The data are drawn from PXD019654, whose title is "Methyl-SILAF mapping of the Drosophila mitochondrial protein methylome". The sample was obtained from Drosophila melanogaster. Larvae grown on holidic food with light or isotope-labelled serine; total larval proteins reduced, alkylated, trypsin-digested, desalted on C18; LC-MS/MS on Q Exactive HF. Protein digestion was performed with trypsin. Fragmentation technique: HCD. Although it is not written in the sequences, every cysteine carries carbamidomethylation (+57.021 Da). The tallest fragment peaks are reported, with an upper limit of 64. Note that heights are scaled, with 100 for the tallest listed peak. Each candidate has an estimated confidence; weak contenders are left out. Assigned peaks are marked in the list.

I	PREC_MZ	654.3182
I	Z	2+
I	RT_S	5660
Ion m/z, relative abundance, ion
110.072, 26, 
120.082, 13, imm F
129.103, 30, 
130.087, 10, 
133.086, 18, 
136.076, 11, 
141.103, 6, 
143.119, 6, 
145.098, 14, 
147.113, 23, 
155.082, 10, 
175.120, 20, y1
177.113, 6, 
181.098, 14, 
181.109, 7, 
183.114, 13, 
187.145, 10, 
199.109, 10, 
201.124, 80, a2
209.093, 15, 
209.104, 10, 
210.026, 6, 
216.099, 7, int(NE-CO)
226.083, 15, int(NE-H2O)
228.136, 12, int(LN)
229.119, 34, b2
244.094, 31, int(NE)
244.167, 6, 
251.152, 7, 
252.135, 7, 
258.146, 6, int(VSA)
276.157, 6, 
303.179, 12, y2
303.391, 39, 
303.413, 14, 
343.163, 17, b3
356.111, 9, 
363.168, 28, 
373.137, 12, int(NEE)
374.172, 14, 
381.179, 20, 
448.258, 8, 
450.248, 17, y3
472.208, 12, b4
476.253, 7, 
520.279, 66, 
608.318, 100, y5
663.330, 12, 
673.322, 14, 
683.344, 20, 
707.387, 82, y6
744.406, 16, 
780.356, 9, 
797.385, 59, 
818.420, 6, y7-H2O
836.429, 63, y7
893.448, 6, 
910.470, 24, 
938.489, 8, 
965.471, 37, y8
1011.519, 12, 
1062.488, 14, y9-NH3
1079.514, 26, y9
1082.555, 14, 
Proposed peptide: DLNEEVSAFQR, firm, 99%
Mods: none
Molecular formula: C55H86N16O21
Cleavages seen: 8 of 10
Source protein: V-type proton ATPase subunit a (Vha100-5, Q9VKF6)
Order not fixed by the main ion series: D1-L2, S7-A8